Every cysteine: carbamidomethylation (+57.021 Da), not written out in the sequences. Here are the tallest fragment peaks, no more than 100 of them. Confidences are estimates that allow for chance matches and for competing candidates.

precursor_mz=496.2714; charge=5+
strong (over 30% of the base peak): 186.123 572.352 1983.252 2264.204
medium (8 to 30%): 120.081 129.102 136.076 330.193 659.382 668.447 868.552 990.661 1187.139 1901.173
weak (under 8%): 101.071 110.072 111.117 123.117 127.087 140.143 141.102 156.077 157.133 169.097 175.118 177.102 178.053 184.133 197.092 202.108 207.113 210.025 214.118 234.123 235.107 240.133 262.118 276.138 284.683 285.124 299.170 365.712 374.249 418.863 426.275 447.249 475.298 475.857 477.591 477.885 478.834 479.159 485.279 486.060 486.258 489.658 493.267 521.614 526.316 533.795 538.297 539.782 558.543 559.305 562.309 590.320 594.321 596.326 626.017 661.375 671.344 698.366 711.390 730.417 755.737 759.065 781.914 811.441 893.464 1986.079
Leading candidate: NVNFQKAINEKLGQYASPTAKR
Posterior probability: 0.99
Formula: C109H177N33O33; Monoisotopic mass: 2476.3187 Da; Mass error: +0.8 ppm; Explained intensity: 44%; Cleavages seen: 12 of 21; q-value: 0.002; Order not fixed by the main ion series: N1-V2, N3-A7, N9-K11, G13-Q14, A20-K21
Fragment annotation: 572.352 y5, 186.123 a2, 2264.204 y20, 659.382 y6, 136.076 imm. Y, 120.081 imm. F, 330.193 y6++, 214.118 b2, 730.417 y7, 475.298 y4, 521.614 y14+++, 234.123 int(NF-CO), 374.249 y3, 175.118 y1, 1986.079 y18-NH3, 596.326 y11++, 539.782 y10++, 101.071 imm. Q, 781.914 y14++, 299.170 int(AIN), 207.113 int(YA-CO), 447.249 y8++, 262.118 int(NF), 365.712 y7++, 559.305 y15+++, 235.107 int(YA), 197.092 b2-NH3

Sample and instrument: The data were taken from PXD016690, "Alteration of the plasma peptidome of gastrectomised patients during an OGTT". The sample originates from Homo sapiens. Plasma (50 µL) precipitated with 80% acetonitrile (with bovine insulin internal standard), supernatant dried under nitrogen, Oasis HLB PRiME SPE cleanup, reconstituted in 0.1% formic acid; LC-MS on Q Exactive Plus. Sample details: material: blood plasma; extract: acetonitrile precipitation and HLB solid-phase extraction (peptides). These are peptides measured without any protease digest.